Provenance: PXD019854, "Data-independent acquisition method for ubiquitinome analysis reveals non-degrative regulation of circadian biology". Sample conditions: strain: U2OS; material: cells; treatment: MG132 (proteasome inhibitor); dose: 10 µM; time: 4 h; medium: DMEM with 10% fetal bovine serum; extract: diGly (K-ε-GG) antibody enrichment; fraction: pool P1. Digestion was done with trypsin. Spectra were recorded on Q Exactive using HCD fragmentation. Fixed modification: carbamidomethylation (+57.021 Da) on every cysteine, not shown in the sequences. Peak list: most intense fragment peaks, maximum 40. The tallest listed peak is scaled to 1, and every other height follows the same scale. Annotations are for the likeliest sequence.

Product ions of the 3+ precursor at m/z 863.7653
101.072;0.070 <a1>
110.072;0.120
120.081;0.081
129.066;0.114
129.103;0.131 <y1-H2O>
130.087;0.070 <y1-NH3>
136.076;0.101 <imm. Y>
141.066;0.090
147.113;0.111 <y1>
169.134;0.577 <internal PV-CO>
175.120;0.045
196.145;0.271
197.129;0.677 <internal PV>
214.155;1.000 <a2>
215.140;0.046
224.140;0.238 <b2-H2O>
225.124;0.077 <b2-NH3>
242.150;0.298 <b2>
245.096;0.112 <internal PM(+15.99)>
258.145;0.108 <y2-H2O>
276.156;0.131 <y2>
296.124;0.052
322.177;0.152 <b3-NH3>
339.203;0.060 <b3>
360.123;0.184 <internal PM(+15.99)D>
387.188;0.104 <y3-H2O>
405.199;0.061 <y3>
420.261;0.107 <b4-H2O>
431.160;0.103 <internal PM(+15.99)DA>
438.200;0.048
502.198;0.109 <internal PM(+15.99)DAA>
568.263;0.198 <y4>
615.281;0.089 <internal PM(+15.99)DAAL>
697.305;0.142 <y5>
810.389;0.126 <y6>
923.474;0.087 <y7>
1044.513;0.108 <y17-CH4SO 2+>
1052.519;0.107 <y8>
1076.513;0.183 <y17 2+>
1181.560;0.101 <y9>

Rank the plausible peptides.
{"QLPVPM(+15.99)DAALNK(+114.04)EELLEYEEK": 0.98}

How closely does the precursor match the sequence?
Calc. m/z 863.7633, error +2.3 ppm.

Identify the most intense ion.
The peak at m/z 214.155 belongs to a2, i.e. the first 2 residues (QL), charge 1+, minus CO.

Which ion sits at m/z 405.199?
The peak at m/z 405.199 is assigned to y3, which represents the last 3 residues (EEK), charge 1+.

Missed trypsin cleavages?
Zero missed sites.